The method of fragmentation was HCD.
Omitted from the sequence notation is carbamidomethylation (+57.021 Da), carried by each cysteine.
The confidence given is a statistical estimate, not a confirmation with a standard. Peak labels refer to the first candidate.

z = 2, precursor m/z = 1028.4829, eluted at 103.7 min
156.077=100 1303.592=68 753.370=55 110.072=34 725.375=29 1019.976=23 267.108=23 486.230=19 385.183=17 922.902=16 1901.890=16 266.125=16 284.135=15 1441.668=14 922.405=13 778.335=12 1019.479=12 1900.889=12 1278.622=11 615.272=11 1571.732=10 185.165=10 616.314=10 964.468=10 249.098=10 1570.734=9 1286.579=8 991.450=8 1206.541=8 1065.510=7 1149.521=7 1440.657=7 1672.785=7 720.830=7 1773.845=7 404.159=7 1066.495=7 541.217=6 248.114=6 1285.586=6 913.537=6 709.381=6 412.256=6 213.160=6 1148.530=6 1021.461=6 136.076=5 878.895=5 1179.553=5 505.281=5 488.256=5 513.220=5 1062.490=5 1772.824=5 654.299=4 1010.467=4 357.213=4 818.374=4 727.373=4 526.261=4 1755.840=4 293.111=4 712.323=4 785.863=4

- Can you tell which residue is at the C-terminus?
  H, that is, histidine.

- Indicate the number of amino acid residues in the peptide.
  It has 20 residues.

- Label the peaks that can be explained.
  m/z 156.077: y1+
m/z 1303.592: y13+
m/z 753.370: b7+
m/z 110.072: imm(H)
m/z 725.375: a7+
m/z 1019.976: precursor-NH3++
m/z 267.108: y2-NH3+
m/z 486.230: y4+
m/z 385.183: y3+
m/z 922.902: y18++ M+1
m/z 1901.890: b19+ M+1
m/z 266.125: y2-H2O+
m/z 284.135: y2+
m/z 922.405: y18++
m/z 778.335: y6+
m/z 1019.479: precursor-H2O++
m/z 1900.889: b19+
m/z 1278.622: b14+
m/z 615.272: y5+
m/z 1571.732: b16+ M+1
m/z 185.165: a2+
m/z 616.314: b6+
m/z 1570.734: b16+
m/z 1286.579: y13-NH3+
m/z 991.450: y9+
m/z 1206.541: y12+
m/z 1065.510: b11+
m/z 1149.521: y11+
m/z 1440.657: y14+
m/z 720.830: y14++
m/z 404.159: int(SGMQ)
m/z 1285.586: y13-H2O+
m/z 213.160: b2+
m/z 136.076: imm(Y)
m/z 878.895: y17++
m/z 1179.553: b13+
m/z 488.256: b5+
m/z 1062.490: y10+
m/z 1772.824: b18+
m/z 357.213: b4+
m/z 293.111: int(YE)
m/z 712.323: y14-NH3++
m/z 785.863: b16++

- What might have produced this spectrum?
  LVSGMQHPGSAGGVYETTQH (0.99)

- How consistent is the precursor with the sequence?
  The expected m/z is 1028.4813, making the error +1.6 ppm.